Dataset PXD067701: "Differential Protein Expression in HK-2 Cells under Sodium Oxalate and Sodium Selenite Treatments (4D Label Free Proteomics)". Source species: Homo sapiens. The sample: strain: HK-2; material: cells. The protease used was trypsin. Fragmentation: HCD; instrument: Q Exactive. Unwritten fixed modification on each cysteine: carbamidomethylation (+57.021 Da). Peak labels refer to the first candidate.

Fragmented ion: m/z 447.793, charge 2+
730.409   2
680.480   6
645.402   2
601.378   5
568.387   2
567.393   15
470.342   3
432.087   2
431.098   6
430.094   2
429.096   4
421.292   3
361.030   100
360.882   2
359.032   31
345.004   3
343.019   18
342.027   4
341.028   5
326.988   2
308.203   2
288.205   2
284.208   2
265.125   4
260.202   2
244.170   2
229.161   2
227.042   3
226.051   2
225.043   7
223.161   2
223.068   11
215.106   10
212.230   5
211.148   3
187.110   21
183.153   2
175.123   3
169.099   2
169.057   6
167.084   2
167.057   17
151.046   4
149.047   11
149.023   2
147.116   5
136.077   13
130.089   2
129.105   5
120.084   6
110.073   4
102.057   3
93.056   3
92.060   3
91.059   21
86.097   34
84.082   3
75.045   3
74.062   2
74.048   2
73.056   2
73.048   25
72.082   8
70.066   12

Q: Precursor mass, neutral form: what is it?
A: Subtract 1.00728 from the m/z and multiply the result by 2: 893.571 Da.

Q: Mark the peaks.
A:
| m/z | ion |
|---|---|
| 147.116 | y1 |
| 260.202 | y2 |
| 470.342 | y4 |
| 567.393 | y5 |
| 680.480 | y6 |
| 215.106 | b2 |
| 129.105 | y1-H2O |
| 130.089 | y1-NH3 |
| 187.110 | a2 |
| 308.203 | internal LPP |
| 70.066 | imm(P) |
| 72.082 | imm(V) |
| 84.082 | imm(K-NH3) |
| 86.097 | imm(L/I) |

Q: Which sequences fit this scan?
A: DVLPPIIK
ID confidence: high

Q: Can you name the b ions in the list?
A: b2.

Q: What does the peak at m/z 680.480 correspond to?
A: m/z 680.480 is assigned as y6, that is, the last 6 residues (LPPIIK), charge 1+.

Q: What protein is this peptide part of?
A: Dystonin (DST, Q03001), residues 2708 to 2715 (other genes whose proteins hold it: 1).